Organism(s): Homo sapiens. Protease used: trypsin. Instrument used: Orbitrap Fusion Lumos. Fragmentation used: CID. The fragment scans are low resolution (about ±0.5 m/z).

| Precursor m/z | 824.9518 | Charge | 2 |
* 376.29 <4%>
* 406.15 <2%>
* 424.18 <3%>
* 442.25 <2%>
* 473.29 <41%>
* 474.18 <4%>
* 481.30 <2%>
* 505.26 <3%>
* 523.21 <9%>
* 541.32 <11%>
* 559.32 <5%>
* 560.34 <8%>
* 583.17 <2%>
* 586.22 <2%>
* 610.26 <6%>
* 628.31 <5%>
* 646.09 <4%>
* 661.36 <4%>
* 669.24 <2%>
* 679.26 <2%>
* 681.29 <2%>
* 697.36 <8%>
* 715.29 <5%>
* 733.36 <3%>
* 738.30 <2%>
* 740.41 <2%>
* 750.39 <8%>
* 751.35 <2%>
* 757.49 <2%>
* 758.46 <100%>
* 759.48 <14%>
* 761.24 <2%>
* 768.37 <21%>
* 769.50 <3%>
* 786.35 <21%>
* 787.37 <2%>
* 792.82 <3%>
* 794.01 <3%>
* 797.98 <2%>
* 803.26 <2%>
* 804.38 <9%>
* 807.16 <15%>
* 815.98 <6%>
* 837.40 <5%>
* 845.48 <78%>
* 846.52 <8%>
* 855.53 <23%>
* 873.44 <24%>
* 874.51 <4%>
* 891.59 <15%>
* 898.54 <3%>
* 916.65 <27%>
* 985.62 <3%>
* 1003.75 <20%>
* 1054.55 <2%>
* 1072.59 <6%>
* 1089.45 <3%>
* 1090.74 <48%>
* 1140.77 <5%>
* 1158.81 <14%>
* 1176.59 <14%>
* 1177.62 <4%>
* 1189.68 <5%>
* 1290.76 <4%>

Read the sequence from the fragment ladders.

For the precursor at m/z 824.9518 in charge state 2+, the neutral mass is 1647.889 Da.

Start at 19.018 (water plus a proton) and follow the y series from the C-terminus:
y1 376.29: +357.27 = K(+229.16)
y2 473.29: +97.00 = P
y3 560.34: +87.05 = S
y4 661.36: +101.02 = T
y5 758.46: +97.10 = P
y6 845.48: +87.02 = S
y7 916.65: +71.17 = A
y8 1003.75: +87.10 = S
y9 1090.74: +86.99 = S
y10 1189.68: +98.94 = V
y11 1290.76: +101.08 = T
Between the last y ion and the whole peptide (MH+): 358.14 = a gap that this step does not resolve

b ions: N-terminus first, starting mass one proton (1.007):
b? 559.32: +558.31 = a gap that this step does not resolve
b? 733.36: +174.04 = possibly S + S
b? 804.38: +71.02 = A
b? 891.59: +87.21 = S
b? 1089.45: +197.86 = a gap, perhaps P + T, or V + V
b? 1176.59: +87.14 = S
From the last b ion to the whole peptide (MH+ - H2O): 454.30 = a gap, perhaps K(+229.16) + P

What the steps support is {358.14}TVSSASPTSPK[+229.1629]; they leave the rest open.

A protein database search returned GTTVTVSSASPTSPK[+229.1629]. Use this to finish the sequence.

- GTTV: calculated 358.185, observed 358.14
Calculated mass 1647.888 Da; observed 1647.889 Da.

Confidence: confident, 99%
Annotation:
758.46  y5
845.48  y6
1090.74  y9
473.29  y2
916.65  y7
873.44  b10-H2O
786.35  b9-H2O
1003.75  y8
891.59  b10
1176.59  b13
759.48  y5 13C
541.32  b6-H2O
804.38  b9
560.34  y3
846.52  y6 13C
815.98  precursor-H2O++
1072.59  y9-H2O
1189.68  y10
628.31  b7-H2O
715.29  b8-H2O
559.32  b6
1290.76  y11
1177.62  b13 13C
646.09  y11++
474.18  y2 13C
661.36  y4
376.29  y1
874.51  b10-H2O 13C
733.36  b8
1089.45  b12
985.62  y8-H2O
898.54  y7-H2O
787.37  b9-H2O 13C
740.41  y5-H2O
442.25  b5-H2O